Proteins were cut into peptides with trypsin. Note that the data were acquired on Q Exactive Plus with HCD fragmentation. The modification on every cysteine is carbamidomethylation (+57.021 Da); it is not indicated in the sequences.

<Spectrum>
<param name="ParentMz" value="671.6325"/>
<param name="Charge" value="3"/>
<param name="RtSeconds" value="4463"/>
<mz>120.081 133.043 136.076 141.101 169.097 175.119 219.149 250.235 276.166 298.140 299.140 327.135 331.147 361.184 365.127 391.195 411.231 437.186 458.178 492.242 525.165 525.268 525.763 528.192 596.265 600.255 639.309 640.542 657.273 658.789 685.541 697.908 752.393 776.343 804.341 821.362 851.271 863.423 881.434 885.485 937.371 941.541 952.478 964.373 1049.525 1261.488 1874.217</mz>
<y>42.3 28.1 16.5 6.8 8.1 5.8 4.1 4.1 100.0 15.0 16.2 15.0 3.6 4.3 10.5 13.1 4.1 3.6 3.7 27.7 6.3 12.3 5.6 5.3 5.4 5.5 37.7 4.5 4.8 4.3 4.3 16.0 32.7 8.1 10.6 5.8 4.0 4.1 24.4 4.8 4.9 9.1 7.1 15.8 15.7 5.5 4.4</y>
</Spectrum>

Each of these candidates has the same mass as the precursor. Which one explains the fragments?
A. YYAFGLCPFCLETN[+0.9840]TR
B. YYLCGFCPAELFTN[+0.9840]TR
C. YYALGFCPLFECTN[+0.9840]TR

YYLCGFCPAELFTN[+0.9840]TR, labeled B.

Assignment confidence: very strong, 99%
Ions assigned: immonium F = 120.081, immonium C(cam) = 133.043, immonium Y = 136.076, int(PA-CO) = 141.101, int(PA) = 169.097, y(1) = 175.119, y(2) = 276.166, int(PAE) = 298.140, a(2) = 299.140, b(2) = 327.135, int(LCG) = 331.147, int(CGF) = 365.127, y(3) = 391.195, int(YLC) = 437.186, y(4) = 492.242, y(9)²⁺ = 525.268, b(4) = 600.255, y(5) = 639.309, b(5) = 657.273, y(6) = 752.393, a(6) = 776.343, b(6) = 804.341, y(7)-H2O = 863.423, y(7) = 881.434, y(8) = 952.478, b(7) = 964.373, y(9) = 1049.525, b(10) = 1261.488